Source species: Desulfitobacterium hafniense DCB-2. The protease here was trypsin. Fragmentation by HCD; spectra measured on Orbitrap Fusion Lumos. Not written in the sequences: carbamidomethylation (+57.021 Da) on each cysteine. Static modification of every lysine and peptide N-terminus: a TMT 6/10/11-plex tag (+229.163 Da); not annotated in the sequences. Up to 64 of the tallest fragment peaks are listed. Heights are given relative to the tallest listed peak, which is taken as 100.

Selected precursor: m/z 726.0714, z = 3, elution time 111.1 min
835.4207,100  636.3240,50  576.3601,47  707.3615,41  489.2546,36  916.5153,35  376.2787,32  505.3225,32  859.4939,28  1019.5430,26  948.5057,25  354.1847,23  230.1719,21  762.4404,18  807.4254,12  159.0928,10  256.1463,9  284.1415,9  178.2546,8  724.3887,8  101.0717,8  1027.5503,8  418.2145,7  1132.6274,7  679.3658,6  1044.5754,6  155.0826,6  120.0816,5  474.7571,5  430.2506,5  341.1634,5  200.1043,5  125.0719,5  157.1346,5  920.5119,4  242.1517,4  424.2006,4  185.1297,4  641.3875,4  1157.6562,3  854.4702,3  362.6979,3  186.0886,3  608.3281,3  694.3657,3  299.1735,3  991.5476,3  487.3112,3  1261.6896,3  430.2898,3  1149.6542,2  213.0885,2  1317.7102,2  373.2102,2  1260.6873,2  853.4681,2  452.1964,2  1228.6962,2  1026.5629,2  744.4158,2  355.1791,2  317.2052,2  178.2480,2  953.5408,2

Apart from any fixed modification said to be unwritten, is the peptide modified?
Negative.

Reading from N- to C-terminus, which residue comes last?
The residue is lysine (K).

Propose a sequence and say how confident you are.
SGDFAQLALQGPWAEK
Assignment confidence: high

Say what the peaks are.
b6 = 835.4207, b4 = 636.3240, y3 = 576.3601, b5 = 707.3615, b3 = 489.2546, y6 = 916.5153, y1 = 376.2787, y2 = 505.3225, y5 = 859.4939, b8 = 1019.5430, b7 = 948.5057, whole tag = 230.1719, y4 = 762.4404, a6 = 807.4254, immonium W = 159.0928, internal-PW-CO = 256.1463, internal-PW = 284.1415, immonium Q = 101.0717, y7-NH3 = 1027.5503, b9 = 1132.6274, a5 = 679.3658, y7 = 1044.5754, internal-GP = 155.0826, immonium F = 120.0816, y5²⁺ = 430.2506, internal-GPW = 341.1634, internal-AQ = 200.1043, internal-LA-CO = 157.1346, a7 = 920.5119, internal-QL = 242.1517, internal-LA = 185.1297, y8 = 1157.6562, internal-QG = 186.0886, a4 = 608.3281, internal-LQG = 299.1735, a8 = 991.5476, y2-H2O = 487.3112, b10 iso1 = 1261.6896, b11 = 1317.7102, y4-NH3²⁺ = 373.2102, b10 = 1260.6873, y9 = 1228.6962, y7-H2O = 1026.5629, internal-PWA = 355.1791, b1 = 317.2052

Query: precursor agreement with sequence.
The calculated m/z equals 726.0649; accordingly, the error equals +8.9 ppm.

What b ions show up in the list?
b1, b3, b4, b5, b6, b7, b8, b9, b10 and b11.